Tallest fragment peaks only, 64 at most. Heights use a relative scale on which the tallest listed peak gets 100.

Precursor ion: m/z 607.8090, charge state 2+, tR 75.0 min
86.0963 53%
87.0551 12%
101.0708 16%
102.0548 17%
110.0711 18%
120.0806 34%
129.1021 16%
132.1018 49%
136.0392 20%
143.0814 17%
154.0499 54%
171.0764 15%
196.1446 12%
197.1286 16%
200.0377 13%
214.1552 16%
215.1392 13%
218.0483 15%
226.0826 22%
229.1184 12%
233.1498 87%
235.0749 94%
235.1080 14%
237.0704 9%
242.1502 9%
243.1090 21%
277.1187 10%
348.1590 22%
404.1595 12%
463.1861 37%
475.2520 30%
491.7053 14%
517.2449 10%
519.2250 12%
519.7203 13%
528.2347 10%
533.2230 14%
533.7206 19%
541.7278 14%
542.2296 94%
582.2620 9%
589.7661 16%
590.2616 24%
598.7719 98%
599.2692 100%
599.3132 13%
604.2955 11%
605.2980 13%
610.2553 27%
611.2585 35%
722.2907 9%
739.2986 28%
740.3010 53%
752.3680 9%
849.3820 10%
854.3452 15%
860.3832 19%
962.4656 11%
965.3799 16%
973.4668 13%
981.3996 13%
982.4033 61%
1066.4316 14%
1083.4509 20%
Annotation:
m/z 404.1595: y3
m/z 517.2449: y4
m/z 860.3832: y7
m/z 973.4668: y8
m/z 242.1502: b2
m/z 101.0708: a1
m/z 214.1552: a2
m/z 86.0963: L/I immonium
m/z 102.0548: E immonium
m/z 110.0711: H immonium
Hits:
* QLLDEVLHTM(+15.99), probability 70%
Neutral mass: 1213.603 Da
Likely co-fragmented peptide: SM(+15.99)LDFENQTL/2 at m/z 607.28, with y1 132.1018, y2 233.1498, b2 235.0749, b3 348.1590, b4 463.1861, y4 475.2520, y5 604.2955, b5 610.2553, b6 739.2986, b8 981.3996

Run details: organism=Homo sapiens. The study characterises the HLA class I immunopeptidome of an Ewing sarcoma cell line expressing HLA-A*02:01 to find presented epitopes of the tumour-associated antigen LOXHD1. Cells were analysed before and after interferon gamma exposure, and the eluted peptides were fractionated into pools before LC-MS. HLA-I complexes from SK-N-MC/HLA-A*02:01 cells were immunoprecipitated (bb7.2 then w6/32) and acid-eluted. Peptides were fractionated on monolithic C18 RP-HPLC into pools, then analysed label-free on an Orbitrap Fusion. Sample details: run type: fraction series; strain: SK-N-MC expressing HLA-A*02:01; material: cells; health: Ewing sarcoma; treatment: interferon gamma; dose: 100 IU/mL; time: 24 h; extract: HLA class I peptides (bb7.2 immunoprecipitation); fraction: 4. Prep note: protease digestion skipped. Instrument: Orbitrap Fusion (fragmentation by HCD).